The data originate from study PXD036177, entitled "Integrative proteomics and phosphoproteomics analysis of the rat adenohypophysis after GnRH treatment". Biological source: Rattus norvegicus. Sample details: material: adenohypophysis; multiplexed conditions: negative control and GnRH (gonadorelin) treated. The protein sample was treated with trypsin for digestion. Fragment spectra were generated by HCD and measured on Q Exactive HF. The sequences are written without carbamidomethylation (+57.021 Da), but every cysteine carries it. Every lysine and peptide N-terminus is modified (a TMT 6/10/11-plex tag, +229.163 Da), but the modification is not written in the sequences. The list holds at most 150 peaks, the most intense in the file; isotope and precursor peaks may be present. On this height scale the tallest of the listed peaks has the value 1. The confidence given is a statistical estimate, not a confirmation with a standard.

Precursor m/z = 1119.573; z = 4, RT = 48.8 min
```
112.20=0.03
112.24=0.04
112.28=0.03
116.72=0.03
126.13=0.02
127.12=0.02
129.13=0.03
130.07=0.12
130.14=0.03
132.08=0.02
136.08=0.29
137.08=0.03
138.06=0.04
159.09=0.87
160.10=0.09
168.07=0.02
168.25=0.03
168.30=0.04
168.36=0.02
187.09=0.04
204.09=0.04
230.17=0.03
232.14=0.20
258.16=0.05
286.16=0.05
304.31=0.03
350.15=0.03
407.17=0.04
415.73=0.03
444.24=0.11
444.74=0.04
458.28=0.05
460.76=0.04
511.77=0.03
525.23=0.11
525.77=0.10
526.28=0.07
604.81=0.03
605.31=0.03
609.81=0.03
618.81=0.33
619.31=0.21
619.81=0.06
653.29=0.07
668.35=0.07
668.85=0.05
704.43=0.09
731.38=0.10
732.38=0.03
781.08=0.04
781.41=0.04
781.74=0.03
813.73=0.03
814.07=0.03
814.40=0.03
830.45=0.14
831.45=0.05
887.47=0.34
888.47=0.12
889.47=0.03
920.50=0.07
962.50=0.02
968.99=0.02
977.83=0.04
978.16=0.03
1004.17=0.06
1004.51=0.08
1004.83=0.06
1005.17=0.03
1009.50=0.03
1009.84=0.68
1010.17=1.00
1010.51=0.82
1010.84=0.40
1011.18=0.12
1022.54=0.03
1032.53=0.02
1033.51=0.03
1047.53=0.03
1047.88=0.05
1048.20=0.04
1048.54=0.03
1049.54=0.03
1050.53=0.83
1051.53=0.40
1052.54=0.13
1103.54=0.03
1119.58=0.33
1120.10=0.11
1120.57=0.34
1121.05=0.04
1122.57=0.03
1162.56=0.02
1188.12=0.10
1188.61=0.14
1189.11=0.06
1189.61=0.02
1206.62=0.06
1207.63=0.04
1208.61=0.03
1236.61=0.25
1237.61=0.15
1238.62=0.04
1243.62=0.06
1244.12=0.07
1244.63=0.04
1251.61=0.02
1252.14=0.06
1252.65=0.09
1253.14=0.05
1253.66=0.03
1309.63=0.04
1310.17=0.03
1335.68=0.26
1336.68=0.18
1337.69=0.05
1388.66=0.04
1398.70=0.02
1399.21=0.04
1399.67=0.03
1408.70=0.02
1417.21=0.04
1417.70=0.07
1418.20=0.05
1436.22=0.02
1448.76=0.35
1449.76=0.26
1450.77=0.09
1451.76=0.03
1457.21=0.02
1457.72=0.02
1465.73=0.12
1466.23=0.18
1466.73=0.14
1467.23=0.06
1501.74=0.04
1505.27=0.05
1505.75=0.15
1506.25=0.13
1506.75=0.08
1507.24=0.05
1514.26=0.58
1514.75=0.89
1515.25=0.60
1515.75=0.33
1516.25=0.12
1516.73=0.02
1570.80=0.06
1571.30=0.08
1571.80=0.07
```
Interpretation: LDGSEVGYWVLPPSQDQPLVEANHLLHESDTDKDGR
ID confidence: confident
PTMs: only the fixed ones | Chemical formula: C191[13C]8H306N50[15N]2O65 | Intensity explained: 77% | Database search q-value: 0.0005 | Residues whose order the peaks leave open: L1-D2, G3-E5, S14-D16, P18-V20, A22-L25, S29-D30, T31-D32, K33-D34, G35-R36
Assignments:
126.13 reporter ion
127.12 reporter ion
129.13 reporter ion
130.14 reporter ion
136.08 immonium Y
137.08 immonium Y 13C
159.09 immonium W
160.10 immonium W 13C
230.17 whole tag
232.14 y2
258.16 WV-CO internal
286.16 WV internal
350.15 YW internal
407.17 GYW internal
458.28 b2
460.76 y6++
525.23 PPSQD internal
653.29 PPSQDQ internal
704.43 y4
731.38 b5
732.38 b5 13C
830.45 b6
831.45 b6 13C
887.47 b7
888.47 b7 13C
889.47 b7 13C2
920.50 y6
968.99 y15++
1009.84 y25+++
1010.17 y25+++ 13C
1010.51 y25+++ 13C2
1010.84 y25+++ 13C3
1022.54 a8
1032.53 b8-H2O
1033.51 y16++
1047.53 y26+++
1047.88 y26+++ 13C
1048.20 y26+++ 13C2
1048.54 y26+++ 13C3
1050.53 b8
1051.53 b8 13C
1052.54 b8 13C2
1122.57 y8
1188.12 y19++
1188.61 y19++ 13C
1189.11 y19++ 13C2
1189.61 y19++ 13C3
1208.61 a9
1236.61 b9
1237.61 b9 13C
1238.62 b9 13C2
1243.62 y20-NH3++
1244.12 y20-NH3++ 13C
1244.63 y20-NH3++ 13C2
1251.61 y9
1252.14 y20++
1252.65 y20++ 13C
1253.14 y20++ 13C2
1335.68 b10
1336.68 b10 13C
1388.66 y10
1417.21 y23++
1448.76 b11
1449.76 b11 13C
1450.77 b11 13C2
1451.76 b11 13C3
1457.21 y24-NH3++
1457.72 y24-NH3++ 13C
1465.73 y24++
1466.23 y24++ 13C
1466.73 y24++ 13C2
1467.23 y24++ 13C3
1501.74 y11
1505.27 y25-H2O++
1505.75 y25-NH3++
1506.25 y25-NH3++ 13C
1506.75 y25-NH3++ 13C2
1507.24 y25-NH3++ 13C3
1514.26 y25++
1514.75 y25++ 13C
1515.25 y25++ 13C2
1515.75 y25++ 13C3
1570.80 y26++
1571.30 y26++ 13C
1571.80 y26++ 13C2